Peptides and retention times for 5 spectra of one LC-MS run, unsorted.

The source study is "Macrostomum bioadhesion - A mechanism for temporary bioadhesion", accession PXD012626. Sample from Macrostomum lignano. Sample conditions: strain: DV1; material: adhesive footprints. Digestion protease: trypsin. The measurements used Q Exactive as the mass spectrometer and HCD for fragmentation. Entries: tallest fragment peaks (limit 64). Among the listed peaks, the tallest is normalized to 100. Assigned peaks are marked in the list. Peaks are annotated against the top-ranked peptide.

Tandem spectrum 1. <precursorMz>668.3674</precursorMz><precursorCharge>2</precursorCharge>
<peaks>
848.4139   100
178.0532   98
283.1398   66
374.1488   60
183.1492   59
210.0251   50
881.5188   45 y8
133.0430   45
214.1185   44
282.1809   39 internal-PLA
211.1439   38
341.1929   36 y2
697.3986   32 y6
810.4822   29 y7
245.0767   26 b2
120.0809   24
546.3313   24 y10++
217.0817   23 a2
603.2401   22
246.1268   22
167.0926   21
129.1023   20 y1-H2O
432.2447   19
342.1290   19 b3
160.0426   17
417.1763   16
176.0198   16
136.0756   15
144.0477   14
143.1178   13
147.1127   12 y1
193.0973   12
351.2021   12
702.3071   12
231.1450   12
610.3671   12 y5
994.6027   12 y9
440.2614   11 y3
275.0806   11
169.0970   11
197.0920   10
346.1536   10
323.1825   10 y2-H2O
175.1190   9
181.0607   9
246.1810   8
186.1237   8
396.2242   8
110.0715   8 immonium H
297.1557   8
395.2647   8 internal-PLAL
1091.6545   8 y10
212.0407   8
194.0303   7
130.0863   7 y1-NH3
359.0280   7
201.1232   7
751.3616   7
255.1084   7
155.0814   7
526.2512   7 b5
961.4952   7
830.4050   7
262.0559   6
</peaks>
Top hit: DEPLALSAVVH[Carbamidomethyl]K
Assignment confidence: high
RT (min): 33.3

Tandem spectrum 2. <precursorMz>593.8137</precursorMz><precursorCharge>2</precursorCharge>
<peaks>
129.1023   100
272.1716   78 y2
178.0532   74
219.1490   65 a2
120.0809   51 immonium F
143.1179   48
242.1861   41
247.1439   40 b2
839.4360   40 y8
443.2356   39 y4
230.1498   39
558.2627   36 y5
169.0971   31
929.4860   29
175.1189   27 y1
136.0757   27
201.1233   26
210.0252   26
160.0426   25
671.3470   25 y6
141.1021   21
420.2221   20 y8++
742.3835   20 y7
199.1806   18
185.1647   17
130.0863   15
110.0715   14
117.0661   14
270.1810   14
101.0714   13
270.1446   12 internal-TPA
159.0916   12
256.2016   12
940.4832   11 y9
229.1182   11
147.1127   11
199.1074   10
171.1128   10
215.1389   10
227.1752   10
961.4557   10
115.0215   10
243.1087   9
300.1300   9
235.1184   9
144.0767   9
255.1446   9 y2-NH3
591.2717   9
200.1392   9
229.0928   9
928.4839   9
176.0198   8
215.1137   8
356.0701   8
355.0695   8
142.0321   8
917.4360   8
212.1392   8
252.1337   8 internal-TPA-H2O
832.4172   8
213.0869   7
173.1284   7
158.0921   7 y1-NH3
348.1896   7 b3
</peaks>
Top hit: FVTPALN[Deamidated]GNPR
Assignment confidence: very high
RT (min): 30.5

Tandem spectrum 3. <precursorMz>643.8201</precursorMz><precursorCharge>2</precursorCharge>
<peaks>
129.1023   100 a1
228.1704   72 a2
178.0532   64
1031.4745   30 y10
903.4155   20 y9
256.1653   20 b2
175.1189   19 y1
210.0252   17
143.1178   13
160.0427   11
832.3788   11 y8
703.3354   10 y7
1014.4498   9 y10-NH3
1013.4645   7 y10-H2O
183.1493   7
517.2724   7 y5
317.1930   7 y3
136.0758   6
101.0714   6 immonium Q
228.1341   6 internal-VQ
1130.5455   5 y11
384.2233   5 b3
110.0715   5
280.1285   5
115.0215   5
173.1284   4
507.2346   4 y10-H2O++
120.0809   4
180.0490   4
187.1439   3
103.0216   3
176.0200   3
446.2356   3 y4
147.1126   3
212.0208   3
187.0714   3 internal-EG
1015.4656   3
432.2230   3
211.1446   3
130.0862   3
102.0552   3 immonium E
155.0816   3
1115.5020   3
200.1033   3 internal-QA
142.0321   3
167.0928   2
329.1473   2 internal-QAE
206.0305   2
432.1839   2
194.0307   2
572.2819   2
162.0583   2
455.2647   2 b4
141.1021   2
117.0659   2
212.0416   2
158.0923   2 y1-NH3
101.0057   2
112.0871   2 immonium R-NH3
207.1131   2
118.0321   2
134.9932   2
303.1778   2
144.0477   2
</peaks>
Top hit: [Carbamidomethyl]-VVQAEGEAEAAR
Assignment confidence: high
RT (min): 20.9

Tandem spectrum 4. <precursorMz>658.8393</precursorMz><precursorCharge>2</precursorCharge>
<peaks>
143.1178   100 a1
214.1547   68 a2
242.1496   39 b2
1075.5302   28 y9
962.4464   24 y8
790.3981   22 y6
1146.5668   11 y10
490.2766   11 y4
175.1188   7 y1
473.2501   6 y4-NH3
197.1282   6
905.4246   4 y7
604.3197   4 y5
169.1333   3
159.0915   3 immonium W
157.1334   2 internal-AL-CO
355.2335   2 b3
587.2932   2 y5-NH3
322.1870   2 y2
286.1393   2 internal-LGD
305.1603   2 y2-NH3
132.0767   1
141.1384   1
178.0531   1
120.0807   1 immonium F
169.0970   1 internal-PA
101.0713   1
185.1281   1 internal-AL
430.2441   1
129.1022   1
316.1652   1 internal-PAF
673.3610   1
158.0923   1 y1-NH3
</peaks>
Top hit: [Carbamidomethyl]-LALGDWNPAFR
Assignment confidence: high
RT (min): 41.8

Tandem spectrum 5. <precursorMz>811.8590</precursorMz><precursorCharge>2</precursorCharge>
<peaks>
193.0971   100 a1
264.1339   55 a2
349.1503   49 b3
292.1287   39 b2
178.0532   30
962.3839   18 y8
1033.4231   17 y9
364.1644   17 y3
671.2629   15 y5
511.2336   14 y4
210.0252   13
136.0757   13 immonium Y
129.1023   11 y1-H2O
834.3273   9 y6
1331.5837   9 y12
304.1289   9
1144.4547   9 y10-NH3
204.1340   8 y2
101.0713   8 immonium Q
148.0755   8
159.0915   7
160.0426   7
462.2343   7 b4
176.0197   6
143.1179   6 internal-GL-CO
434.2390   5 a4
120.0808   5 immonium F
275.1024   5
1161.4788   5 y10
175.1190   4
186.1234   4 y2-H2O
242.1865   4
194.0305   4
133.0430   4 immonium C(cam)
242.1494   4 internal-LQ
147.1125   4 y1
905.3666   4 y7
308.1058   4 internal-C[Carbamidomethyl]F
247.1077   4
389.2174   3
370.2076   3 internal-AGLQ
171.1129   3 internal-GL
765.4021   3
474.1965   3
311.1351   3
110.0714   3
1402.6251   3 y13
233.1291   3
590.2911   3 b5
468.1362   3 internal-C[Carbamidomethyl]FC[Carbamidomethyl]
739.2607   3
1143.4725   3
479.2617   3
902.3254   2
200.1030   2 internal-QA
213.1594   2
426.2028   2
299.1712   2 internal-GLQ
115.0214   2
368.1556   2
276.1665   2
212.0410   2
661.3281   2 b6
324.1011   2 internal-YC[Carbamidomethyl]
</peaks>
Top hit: [Carbamidomethyl]-YAGLQAGAYC[Carbamidomethyl]FC[Carbamidomethyl]GK
Assignment confidence: high
RT (min): 34.1